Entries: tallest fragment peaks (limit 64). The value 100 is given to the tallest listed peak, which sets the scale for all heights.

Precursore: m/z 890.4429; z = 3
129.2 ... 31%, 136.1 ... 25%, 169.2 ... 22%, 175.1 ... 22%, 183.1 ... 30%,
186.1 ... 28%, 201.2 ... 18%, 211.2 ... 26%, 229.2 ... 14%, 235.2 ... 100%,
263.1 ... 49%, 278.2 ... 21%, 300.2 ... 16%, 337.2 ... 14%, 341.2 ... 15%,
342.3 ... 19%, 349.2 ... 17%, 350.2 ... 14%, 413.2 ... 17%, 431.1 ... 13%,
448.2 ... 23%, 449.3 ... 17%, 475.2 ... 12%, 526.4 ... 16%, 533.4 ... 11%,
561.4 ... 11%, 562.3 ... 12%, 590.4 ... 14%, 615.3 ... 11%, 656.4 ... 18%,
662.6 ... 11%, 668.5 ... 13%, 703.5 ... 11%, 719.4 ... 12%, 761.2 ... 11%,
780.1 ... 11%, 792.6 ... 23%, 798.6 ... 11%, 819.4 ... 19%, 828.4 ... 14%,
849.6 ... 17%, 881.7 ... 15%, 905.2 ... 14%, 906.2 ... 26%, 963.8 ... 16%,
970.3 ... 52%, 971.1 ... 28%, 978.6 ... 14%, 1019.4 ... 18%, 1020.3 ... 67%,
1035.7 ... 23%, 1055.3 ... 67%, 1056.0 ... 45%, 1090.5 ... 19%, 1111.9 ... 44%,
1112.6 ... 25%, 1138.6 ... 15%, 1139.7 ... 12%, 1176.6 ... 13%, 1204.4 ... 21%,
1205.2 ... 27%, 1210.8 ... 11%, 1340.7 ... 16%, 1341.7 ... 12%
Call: DFGQLAVELLDQSYKQDEQLAMK
Reliability: very high, 99%
Formula: C117H185N29O40S | Calculated mass: 2668.3054 Da | Mass error: +0.5 ppm | Bonds covered: 12 of 22 | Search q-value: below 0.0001
Fragment annotation:
- 278.2: y2
- 349.2: y3
- 590.4: y5
- 719.4: y6
- 1090.5: y9
- 1340.7: y11
- 792.6: y13++
- 970.3: y16++
- 1019.4: y17++
- 1055.3: y18++
- 1111.9: y19++
- 1204.4: y21++
- 263.1: b2
- 448.2: b4
- 561.4: b5
- 129.2: y1-H2O
- 615.3: b6-NH3
- 656.4: b12-H2O++
- 235.2: a2
- 431.1: b4-NH3 or b8++
- 136.1: imm. Y
- 1341.7: y11 iso1

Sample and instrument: Species sampled: Mus musculus. Recorded for this sample: strain: Swiss; material: brain synaptic membrane fraction; time: postnatal day 15; extract: immunoprecipitation, on-bead tryptic digest. enzyme=trypsin. Instrument: Orbitrap Fusion Lumos; fragmentation: HCD. Fragments were measured at unit resolution, so match them within 0.5 m/z.